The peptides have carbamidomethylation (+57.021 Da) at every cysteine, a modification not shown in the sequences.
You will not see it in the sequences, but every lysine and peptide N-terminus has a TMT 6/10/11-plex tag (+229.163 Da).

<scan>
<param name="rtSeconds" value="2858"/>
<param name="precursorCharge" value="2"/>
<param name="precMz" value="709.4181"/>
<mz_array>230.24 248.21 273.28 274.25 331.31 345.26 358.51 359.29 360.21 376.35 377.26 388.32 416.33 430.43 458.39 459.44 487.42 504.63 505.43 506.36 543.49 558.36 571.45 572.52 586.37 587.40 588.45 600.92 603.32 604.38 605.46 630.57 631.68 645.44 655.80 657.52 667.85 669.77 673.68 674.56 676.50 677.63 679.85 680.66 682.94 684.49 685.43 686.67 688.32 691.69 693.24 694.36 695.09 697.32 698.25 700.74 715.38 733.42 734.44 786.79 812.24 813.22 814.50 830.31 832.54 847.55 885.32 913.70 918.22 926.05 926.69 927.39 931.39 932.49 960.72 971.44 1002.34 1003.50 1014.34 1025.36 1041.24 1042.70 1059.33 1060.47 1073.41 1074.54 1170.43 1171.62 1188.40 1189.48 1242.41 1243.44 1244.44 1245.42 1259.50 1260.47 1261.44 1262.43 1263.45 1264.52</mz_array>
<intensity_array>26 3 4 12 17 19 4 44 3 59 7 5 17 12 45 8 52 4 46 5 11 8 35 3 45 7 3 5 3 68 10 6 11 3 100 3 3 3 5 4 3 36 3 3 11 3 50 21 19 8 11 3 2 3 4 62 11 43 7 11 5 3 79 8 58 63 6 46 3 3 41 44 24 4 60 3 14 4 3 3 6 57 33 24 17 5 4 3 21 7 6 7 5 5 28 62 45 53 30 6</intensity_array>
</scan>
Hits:
* DAAVVEVEK, 0.85
* EVINEVEK, 0.10
Different peptides fit this precursor.
Matched intensity: 39%
Bond coverage: 8 of 8
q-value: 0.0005
Taxon: Homo sapiens
Order not shown by the fragments: none
Labelled peaks under the best match: {"b6": 814.50, "y3": 604.38, "prec-18^2": 700.74, "y1": 376.35, "y5": 832.54, "b8": 1042.70, "b3": 487.42, "b5": 685.43, "y2": 505.43, "b7": 913.70, "b4": 586.37, "y4": 733.42, "b1": 345.26, "b2": 416.33, "y4-18": 715.38, "y3+i": 605.46, "a4": 558.36, "y4+i": 734.44, "y1+i": 377.26, "a2": 388.32, "y2+i": 506.36}

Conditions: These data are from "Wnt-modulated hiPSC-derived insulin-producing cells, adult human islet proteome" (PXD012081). The analysed material came from Homo sapiens. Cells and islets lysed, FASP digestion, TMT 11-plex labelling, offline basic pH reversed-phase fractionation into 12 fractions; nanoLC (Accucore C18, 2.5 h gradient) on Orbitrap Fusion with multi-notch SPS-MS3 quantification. Sample details: run type: fraction series; material: hiPSC-derived pancreatic endocrine cells and adult pancreatic islets (mixed in TMT pool); extract: basic pH reversed-phase peptide fraction. Peptides were generated by digestion with trypsin. Data were collected with CID fragmentation on Orbitrap Fusion. Low-resolution MS/MS; allow 0.5 m/z on fragment masses.